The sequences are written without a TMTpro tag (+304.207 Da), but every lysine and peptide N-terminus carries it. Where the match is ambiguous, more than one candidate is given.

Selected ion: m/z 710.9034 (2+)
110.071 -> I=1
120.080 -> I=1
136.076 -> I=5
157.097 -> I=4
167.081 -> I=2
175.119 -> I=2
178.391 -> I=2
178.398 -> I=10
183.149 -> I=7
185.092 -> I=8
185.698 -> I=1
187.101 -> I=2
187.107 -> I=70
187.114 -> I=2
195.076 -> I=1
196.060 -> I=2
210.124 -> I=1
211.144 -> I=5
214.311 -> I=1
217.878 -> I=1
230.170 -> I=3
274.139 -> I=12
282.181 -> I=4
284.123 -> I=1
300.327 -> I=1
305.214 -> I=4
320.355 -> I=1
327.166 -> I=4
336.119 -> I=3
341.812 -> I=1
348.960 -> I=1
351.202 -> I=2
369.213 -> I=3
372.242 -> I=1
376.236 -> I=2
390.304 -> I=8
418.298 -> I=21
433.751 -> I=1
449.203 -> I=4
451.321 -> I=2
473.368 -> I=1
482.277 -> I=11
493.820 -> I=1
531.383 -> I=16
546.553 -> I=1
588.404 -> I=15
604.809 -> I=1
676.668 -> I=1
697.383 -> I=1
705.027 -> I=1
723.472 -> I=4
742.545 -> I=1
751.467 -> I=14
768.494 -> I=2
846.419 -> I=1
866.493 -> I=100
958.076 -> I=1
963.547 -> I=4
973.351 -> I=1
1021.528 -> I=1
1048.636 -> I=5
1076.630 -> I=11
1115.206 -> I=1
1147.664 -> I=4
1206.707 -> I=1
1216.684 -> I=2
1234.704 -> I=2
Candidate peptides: {"ILGYDPLASPA": "confident, 99%"}
Elemental formula: C60[13C]7H106N12[15N]2O19
Bond coverage: 9 of 10
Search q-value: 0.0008
Taxon: Saccharomyces cerevisiae
Peptide ends: one end was not made by the enzyme
Residues the ladder does not order: P10-A11
Fragment ions:
136.076 → imm(Y)
157.097 → internal SP-CO
167.081 → internal SP-H2O
183.149 → internal PL-CO
185.092 → internal SP
187.107 → y(2)
211.144 → internal PL
274.139 → y(3)
282.181 → internal PLA
305.214 → intact tag
327.166 → y(4)-H2O
336.119 → internal GYD
369.213 → internal PLAS
390.304 → a(1)
418.298 → b(1)
449.203 → internal LGYD
531.383 → b(2)
588.404 → b(3)
723.472 → a(4)
751.467 → b(4)
866.493 → b(5)
963.547 → b(6)
1048.636 → a(7)
1076.630 → b(7)
1147.664 → b(8)
1206.707 → a(9)
1216.684 → b(9)-H2O
1234.704 → b(9)

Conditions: The origin of the sample is Saccharomyces cerevisiae. Sample details: strain: W303; material: cells; genotype: wild type; medium: YEPD (yeast extract, peptone, glucose); method: TMT isobaric labelling. Cleavage enzyme: trypsin. The method of fragmentation was HCD.